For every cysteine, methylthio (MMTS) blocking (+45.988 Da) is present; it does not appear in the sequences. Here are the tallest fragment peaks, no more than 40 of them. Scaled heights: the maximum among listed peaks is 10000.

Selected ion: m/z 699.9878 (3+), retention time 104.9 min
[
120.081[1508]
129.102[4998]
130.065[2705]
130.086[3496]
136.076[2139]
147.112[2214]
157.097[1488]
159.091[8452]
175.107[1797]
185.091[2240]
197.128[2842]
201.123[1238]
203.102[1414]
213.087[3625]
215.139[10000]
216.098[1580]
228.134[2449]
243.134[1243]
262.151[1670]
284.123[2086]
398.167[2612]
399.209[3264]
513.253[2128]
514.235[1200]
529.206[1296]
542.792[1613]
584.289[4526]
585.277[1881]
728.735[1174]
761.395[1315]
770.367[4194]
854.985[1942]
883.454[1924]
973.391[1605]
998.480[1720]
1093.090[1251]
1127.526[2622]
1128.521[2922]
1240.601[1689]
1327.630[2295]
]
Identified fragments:
262.15: y(2)
399.21: y(3)
513.25: y(4)
584.29: y(5)
770.37: y(6)
883.45: y(7)
998.48: y(8)
1127.53: y(9)
1240.60: y(10)
1327.63: y(11)
243.13: b(2)
215.14: a(2)
185.09: int(PD-CO)
201.12: int(SI)
213.09: int(PD)
284.12: int(PDA)
398.17: int(PDAN)
529.21: int(PDANM)
159.09: W immonium
1128.52: y(9) M+1
Match: ELPDANMSIEDLWANHSR
Confidence: 0.90
Error: -8.1 ppm
Organism: Marchantia polymorpha
Neutral mass: 2096.942 Da

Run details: Organism(s): Marchantia polymorpha. The protease here was trypsin. Acquisition: HCD on Orbitrap Exploris 480.